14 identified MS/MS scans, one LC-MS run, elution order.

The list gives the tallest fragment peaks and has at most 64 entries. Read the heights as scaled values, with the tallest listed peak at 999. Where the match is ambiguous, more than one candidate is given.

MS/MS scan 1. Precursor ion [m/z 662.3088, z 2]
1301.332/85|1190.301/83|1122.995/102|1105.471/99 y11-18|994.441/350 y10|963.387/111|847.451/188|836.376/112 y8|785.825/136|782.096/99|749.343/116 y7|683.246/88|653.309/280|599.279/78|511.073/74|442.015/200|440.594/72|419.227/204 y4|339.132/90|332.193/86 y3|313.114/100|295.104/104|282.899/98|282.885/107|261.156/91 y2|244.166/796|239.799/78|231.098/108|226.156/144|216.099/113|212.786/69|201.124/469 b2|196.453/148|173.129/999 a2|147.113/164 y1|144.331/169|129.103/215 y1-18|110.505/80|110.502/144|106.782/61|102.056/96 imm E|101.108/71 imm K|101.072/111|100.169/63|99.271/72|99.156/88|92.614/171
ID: SLEGTSNTDSANK 90%
Intensity explained: 41%; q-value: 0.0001

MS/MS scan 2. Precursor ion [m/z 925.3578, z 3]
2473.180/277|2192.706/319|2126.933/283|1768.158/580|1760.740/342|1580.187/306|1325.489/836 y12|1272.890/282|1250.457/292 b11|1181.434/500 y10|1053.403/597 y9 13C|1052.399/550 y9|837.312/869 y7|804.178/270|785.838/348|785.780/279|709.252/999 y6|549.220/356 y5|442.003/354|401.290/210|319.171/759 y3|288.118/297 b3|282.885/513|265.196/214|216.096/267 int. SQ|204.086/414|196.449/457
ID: ATDAC[Carbamidomethyl]KPC[Carbamidomethyl]AC[Carbamidomethyl]DAQGSESQQC[Carbamidomethyl]DDSGR 90%
Intensity explained: 54%; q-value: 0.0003

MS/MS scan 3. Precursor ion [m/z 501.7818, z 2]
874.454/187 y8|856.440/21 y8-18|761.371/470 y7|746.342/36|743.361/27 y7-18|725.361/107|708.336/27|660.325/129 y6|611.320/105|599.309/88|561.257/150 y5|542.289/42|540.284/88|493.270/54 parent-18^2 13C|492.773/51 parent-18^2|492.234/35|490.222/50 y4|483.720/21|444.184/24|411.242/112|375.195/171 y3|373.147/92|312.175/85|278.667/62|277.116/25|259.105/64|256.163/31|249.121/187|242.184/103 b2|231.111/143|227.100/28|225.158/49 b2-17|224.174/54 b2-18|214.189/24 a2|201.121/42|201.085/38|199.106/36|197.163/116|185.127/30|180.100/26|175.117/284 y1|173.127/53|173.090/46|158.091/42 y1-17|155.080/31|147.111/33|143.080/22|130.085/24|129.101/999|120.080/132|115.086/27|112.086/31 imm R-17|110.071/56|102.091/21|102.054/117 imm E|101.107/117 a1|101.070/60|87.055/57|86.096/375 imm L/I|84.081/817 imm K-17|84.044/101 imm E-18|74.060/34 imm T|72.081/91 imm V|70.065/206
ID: KLTVADAER 99%
Intensity explained: 51%; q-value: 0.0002
Likely also present: AAIM[Oxidation]GPPGSGK/2 at m/z 501.26, with b2 (143.080), y1 (147.111), b3 (256.163), y6 (542.289), y7 (599.309), y8 (746.342)

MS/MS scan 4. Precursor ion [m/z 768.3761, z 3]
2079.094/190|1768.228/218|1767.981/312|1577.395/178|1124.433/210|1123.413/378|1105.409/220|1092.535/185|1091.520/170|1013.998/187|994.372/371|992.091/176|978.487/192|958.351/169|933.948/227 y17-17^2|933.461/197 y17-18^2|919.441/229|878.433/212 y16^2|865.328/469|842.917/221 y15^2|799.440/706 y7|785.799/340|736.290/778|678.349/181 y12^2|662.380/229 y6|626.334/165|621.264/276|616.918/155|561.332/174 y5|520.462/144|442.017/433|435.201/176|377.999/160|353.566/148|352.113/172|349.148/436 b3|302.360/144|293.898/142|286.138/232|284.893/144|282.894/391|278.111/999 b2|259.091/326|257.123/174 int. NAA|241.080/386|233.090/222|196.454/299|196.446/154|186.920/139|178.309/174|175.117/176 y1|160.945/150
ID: YNAAQANSQSQQNVHTTTLAR 90%
Intensity explained: 29%; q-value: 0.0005

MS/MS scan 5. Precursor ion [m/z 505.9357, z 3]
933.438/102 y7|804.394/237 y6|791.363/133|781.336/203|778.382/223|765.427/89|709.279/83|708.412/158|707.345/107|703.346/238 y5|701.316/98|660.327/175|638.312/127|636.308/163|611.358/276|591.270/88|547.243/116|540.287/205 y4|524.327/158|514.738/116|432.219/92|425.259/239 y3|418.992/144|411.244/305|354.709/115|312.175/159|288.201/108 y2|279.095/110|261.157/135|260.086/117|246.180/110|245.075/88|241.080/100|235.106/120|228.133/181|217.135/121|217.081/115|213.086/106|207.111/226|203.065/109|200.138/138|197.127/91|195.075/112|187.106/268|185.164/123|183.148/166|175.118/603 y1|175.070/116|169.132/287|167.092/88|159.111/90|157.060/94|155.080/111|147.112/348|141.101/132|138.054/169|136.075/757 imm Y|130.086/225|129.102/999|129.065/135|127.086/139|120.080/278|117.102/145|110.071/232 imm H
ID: KVINQETYDHIR 99%
Intensity explained: 23%; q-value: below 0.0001

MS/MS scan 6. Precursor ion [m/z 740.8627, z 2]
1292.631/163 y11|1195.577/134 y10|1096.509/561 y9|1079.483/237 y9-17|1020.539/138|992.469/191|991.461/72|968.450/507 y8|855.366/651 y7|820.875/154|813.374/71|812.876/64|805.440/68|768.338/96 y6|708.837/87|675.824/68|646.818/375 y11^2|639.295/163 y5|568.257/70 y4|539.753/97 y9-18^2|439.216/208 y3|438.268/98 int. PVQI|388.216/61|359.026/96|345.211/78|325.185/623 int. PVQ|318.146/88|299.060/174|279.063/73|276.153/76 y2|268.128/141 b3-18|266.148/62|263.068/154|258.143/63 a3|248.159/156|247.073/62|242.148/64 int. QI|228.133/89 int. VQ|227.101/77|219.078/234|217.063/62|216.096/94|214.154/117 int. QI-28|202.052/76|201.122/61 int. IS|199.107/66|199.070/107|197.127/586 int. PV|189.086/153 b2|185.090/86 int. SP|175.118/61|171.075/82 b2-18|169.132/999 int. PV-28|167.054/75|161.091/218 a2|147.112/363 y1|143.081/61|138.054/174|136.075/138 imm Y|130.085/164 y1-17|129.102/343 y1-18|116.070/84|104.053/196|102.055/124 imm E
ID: TSPVQISEAEYEK 99%
Intensity explained: 71%; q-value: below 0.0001

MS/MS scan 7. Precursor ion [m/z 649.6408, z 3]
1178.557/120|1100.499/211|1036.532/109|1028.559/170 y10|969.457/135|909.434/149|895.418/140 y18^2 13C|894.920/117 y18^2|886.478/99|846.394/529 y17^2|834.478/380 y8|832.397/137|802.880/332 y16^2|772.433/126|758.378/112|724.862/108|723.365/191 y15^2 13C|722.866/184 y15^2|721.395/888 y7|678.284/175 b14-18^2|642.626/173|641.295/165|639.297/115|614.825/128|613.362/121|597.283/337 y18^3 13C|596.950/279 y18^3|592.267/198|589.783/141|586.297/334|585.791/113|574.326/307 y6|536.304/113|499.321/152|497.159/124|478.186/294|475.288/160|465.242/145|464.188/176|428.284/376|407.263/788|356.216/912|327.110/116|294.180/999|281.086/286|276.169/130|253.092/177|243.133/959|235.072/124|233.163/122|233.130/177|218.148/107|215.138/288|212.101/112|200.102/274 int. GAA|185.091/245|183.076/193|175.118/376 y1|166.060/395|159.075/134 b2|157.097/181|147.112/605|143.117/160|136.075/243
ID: SAPSC[Carbamidomethyl]GSGNTGHIFGAATVR 90%
Intensity explained: 29%; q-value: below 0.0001

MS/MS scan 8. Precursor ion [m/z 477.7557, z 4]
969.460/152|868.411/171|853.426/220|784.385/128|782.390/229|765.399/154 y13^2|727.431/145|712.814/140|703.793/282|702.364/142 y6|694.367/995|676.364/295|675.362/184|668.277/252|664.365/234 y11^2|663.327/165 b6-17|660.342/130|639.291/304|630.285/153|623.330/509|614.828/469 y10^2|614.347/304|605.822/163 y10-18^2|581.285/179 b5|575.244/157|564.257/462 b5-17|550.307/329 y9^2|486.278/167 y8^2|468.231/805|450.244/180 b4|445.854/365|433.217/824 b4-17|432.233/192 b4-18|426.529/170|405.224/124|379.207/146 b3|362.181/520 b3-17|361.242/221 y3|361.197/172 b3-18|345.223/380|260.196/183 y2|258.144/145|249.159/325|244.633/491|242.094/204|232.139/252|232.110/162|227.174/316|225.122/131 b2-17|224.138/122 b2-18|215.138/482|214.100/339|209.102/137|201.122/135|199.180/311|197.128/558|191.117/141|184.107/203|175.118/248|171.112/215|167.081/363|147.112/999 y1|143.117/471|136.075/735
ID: QLHAMVEQLRPEDTIK 99%
Intensity explained: 32%; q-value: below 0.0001

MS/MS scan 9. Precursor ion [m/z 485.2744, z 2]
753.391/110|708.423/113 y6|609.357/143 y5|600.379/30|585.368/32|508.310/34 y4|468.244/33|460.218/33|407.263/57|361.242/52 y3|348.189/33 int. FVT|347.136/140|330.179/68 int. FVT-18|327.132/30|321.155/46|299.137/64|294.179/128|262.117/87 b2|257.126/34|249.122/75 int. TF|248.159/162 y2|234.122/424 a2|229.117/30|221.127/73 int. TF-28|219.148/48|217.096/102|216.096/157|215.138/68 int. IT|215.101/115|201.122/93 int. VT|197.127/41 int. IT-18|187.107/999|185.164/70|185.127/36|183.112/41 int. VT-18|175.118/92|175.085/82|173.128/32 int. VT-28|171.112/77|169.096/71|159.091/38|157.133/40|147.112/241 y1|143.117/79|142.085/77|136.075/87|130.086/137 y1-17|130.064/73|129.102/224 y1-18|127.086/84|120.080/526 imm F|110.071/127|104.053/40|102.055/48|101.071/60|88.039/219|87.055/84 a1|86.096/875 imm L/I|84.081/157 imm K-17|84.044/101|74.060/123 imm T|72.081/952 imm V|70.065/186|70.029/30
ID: NFVTFITK 99%
Intensity explained: 55%; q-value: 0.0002

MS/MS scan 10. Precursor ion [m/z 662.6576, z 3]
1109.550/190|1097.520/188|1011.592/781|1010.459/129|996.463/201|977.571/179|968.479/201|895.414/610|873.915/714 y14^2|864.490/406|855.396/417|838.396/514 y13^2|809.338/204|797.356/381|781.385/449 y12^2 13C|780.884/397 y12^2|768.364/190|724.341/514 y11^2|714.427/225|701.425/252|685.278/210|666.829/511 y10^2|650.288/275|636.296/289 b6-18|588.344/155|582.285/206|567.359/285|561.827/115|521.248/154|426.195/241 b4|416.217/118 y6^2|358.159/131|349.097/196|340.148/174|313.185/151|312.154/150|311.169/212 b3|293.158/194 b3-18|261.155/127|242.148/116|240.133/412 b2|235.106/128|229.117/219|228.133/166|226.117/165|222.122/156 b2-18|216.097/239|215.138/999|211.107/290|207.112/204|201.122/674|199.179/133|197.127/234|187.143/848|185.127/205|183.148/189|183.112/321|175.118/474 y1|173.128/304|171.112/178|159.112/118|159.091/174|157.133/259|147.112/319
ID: [Gln->pyro-Glu]-QKADLDMQLEELERER 90%
Intensity explained: 28%; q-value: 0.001
Likely also present: ALQPTVFPVVPR/2 at m/z 662.39, with b2 (185.127), b3 (313.185), y5 (567.359), y6 (714.427), y9 (1011.592)

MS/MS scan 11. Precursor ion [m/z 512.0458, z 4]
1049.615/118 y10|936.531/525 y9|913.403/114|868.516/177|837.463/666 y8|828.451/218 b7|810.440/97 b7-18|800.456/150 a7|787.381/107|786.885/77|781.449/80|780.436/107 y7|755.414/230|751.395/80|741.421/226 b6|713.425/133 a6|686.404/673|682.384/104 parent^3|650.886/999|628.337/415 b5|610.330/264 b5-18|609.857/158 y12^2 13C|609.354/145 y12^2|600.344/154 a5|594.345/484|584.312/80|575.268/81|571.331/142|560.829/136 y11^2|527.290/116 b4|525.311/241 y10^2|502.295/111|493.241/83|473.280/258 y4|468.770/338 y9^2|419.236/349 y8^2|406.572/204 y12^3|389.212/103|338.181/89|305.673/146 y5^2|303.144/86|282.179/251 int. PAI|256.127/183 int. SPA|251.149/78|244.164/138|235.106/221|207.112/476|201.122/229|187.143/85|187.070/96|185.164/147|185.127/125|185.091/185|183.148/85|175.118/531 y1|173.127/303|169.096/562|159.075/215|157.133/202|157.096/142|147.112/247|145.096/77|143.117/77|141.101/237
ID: LREQTLSPAIVGGLHNIAR 99%
Intensity explained: 45%; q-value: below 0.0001

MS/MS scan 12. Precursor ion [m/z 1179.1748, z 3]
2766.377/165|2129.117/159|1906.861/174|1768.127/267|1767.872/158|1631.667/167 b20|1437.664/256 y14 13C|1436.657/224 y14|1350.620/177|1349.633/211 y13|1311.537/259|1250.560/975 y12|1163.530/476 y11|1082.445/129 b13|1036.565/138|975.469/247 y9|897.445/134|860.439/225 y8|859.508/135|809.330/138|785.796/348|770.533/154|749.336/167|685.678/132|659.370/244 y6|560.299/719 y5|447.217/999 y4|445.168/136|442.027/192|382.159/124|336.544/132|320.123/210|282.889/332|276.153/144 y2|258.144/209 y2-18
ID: ISSASMGGGGGGYGGGGYSASMSYSVSGMDNSVIGNEK 90%
Intensity explained: 58%; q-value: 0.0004

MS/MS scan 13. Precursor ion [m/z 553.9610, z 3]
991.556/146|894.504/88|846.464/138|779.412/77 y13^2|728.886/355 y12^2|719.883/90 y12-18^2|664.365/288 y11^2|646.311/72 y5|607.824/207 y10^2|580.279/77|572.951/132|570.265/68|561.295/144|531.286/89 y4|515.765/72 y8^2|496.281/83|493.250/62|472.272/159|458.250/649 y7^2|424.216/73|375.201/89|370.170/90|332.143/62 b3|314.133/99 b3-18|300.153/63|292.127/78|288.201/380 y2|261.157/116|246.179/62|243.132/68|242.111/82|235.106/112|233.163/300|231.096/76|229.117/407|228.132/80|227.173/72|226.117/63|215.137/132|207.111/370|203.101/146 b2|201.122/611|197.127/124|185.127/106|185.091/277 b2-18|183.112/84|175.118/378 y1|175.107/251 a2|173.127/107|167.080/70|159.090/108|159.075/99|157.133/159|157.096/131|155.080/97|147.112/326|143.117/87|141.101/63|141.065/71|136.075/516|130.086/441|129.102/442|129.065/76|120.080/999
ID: TTELAIDIRDNELR selected as M+1 90%
Intensity explained: 30%
Likely also present: DLAPGSQPPFLLYNK/3 at m/z 553.96, with y1 (147.112), b2 (229.117), b3 (300.153), y3 (424.216), y7 (894.504), y8 (991.556)

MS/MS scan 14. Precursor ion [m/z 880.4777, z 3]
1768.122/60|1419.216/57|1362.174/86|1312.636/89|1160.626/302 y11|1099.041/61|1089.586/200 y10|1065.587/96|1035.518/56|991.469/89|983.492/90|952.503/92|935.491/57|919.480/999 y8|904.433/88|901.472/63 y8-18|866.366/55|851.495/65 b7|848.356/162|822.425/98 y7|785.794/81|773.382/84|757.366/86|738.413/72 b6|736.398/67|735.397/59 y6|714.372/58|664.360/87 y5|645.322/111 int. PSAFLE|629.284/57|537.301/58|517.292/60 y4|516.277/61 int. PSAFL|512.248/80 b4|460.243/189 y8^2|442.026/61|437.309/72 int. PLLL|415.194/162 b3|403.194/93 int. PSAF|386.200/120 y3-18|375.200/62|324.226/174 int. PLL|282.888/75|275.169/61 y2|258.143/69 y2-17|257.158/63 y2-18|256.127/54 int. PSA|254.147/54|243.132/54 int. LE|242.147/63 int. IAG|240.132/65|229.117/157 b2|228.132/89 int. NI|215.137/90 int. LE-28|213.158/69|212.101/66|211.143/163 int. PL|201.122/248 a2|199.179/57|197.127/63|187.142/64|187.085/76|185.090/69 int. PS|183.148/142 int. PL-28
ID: DLWPLLLSAQDNIAGIPSAFLEQK 99%
Intensity explained: 65%; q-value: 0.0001

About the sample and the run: Taxon: Sparus aurata. The sample: material: skin mucus; treatment: hypoxia. Protease used: trypsin. MS used: Q Exactive.